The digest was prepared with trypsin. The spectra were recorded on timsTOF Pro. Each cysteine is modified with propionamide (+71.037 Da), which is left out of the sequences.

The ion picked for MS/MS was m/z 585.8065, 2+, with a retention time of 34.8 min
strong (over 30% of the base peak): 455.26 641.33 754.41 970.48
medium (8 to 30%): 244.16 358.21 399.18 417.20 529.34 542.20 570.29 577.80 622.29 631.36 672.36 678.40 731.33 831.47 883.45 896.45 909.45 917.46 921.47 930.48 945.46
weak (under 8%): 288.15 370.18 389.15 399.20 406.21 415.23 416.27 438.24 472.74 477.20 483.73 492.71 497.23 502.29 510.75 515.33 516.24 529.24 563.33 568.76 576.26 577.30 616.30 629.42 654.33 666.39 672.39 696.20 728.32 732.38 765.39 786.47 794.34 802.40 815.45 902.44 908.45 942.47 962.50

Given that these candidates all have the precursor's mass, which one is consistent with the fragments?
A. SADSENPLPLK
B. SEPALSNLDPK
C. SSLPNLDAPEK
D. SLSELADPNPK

Option: D; peptide: SLSELADPNPK. b and y ions with a match: 0 for A, 1 for B, 3 for C and 10 for D.

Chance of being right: 99%
Peaks accounted for: 455.26 [y4], 970.48 [y9], 641.33 [y6], 754.41 [y7], 570.29 [y5], 883.45 [y8], 244.16 [y2], 358.21 [y3], 399.18 [b4-H2O], 417.20 [b4], 438.24 [y4-NH3], 288.15 [b3]